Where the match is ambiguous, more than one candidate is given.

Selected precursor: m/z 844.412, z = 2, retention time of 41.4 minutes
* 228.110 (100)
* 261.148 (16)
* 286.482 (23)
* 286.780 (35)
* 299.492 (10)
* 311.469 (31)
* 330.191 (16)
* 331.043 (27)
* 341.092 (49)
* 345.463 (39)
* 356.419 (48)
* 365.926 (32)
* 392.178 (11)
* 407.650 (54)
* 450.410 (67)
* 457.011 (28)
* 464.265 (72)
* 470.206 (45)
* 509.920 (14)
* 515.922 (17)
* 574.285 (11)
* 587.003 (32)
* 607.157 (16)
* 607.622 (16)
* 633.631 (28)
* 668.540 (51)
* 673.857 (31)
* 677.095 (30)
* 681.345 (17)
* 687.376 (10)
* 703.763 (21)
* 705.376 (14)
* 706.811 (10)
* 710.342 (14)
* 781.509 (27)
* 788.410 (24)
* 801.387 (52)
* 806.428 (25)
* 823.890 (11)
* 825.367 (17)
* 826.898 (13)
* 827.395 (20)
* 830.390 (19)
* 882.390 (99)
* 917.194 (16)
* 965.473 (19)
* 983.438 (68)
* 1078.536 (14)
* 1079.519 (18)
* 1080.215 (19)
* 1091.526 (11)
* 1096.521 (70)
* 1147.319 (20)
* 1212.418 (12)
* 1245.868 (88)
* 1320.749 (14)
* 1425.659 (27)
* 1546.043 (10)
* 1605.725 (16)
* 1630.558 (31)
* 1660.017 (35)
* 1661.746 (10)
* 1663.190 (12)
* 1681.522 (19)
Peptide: LYN(+0.98)SILTGDYDSAVR
ID confidence: 85%
Monoisotopic mass: 1686.8101 Da | Intensity explained: 19% | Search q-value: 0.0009 | Precursor neutral mass: 1686.809 Da
Labelled peaks:
y6	710.342
y7	825.367
y8	882.390
y9	983.438
y10	1096.521
b3	392.178
b6	705.376
b7	806.428
b5-18	574.285
b7-18	788.410

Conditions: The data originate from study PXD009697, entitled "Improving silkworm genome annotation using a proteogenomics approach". Organism(s): Bombyx mori. Peptides were generated by digestion with trypsin. Spectra were acquired on LTQ Orbitrap.